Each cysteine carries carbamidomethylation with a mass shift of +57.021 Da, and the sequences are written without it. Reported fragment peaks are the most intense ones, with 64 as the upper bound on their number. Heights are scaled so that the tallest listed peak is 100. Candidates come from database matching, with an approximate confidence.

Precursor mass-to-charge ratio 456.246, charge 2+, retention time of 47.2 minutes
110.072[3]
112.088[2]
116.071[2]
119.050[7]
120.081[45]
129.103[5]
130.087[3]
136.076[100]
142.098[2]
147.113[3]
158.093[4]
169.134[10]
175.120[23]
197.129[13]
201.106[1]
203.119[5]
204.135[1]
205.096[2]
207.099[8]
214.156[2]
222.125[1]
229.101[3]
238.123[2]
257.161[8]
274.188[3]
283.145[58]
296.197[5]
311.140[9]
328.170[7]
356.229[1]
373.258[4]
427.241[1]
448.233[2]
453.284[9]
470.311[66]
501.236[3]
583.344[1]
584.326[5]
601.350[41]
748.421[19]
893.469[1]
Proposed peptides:
#1 YFMPVVR	0.99
Chemical formula: C44H66N10O9S
Cleavages seen: 6 of 6
Stretches of unproven order: none
What each peak is:
- y1, 175.120
- y2, 274.188
- y3, 373.258
- y4, 470.311
- y5, 601.350
- y6, 748.421
- b2, 311.140
- y1-17, 158.093
- y2-17, 257.161
- y3-17, 356.229
- y4-17, 453.284
- y5-17, 584.326
- a2, 283.145
- int. PV-28, 169.134
- int. PV, 197.129
- int. MP-28, 201.106
- int. MP, 229.101
- int. PVV, 296.197
- int. MPV, 328.170
- int. MPVV, 427.241
- imm R-17, 112.088
- imm F, 120.081
- imm Y, 136.076

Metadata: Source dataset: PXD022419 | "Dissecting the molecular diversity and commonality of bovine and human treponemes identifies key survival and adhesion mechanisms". Experimental condition: material: cell pellet. Protease: trypsin. Instrument of acquisition: Q Exactive.